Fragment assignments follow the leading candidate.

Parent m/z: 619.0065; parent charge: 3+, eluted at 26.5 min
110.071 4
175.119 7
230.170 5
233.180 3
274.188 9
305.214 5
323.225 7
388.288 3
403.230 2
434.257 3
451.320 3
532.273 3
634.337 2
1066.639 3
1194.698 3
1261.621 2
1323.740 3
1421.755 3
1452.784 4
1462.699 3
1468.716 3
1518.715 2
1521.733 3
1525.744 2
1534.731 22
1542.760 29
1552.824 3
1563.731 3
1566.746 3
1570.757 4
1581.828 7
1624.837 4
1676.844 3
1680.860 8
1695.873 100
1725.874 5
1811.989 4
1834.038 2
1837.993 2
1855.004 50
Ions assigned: {"175.119": "y1+ +R", "274.188": "y2+ +V", "403.230": "y3+ +E", "532.273": "y4+ +E", "1421.755": "y9+", "434.257": "b1+ +[TMTpro]-E", "634.337": "b3+ +AE", "1066.639": "b4+ +K[TMTpro]", "1194.698": "b5+ +Q", "1323.740": "b6+ +E", "1452.784": "b7+ +E", "1581.828": "b8+ +E", "1855.004": "p+", "305.214": "tag ion"}
Plausible peptides:
  [TMTpro]-EAEK[TMTpro]QEEEVR	99%
Mods: a TMTpro tag on the N-terminus and a TMTpro tag on K4 | Calculated monoisotopic mass: 1853.9980 Da | Precursor mass error: -0.2 ppm | Matched intensity: 31% | Bond coverage: 8 of 9 | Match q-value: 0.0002 | Taxon: Rattus norvegicus | Measured neutral mass: 1853.998 Da

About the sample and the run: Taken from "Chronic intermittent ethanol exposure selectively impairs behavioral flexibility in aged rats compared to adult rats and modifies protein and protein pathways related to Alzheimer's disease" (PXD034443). Sampled organism(s): Rattus norvegicus. Sample conditions: material: hippocampus; time: aged (70 weeks old at start); tmt mix: ethanol gavage and water gavage rats; fraction: 10. The peptides result from digestion with trypsin. MS used: Q Exactive HF.